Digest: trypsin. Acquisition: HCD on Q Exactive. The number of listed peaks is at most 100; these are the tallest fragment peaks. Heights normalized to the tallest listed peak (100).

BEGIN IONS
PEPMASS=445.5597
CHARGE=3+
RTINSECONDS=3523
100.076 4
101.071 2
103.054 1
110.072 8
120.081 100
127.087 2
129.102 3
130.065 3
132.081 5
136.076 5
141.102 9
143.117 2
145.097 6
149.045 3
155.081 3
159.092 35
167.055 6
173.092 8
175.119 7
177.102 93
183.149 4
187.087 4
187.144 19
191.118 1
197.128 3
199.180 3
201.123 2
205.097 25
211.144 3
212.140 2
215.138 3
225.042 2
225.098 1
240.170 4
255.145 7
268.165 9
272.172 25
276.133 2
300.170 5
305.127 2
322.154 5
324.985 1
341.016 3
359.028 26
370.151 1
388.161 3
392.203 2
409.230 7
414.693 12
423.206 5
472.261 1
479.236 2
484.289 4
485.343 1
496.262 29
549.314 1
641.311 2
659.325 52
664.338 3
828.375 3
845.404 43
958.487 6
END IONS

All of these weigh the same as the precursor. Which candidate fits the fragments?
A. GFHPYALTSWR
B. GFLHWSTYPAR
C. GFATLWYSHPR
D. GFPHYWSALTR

It is C, GFATLWYSHPR. Matched fragment ions of the b and y series: 2 for A, 3 for B, 10 for C and 2 for D.

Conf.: 99%
Ion assignments: y1+ (175.119); y2+ (272.172); y3+ (409.230); y4+ (496.262); y5+ (659.325); y6+ (845.404); y6++ (423.206); y7+ (958.487); b2+ (205.097); b3+ (276.133); y2-NH3+ (255.145); y3-NH3+ (392.203); y4-NH3+ (479.236); y5-H2O+ (641.311); y6-NH3+ (828.375); y6-NH3++ (414.693); b2-H2O+ (187.087); a2+ (177.102); int. AT-CO (145.097); int. AT-H2O (155.081); int. AT (173.092); int. TL-CO (187.144); int. TL-H2O (197.128); int. TL (215.138); int. SH (225.098); int. LW (300.170); int. SHP (322.154); int. YSH-H2O (370.151); int. YSH (388.161); H immonium (110.072); F immonium (120.081); Y immonium (136.076); W immonium (159.092)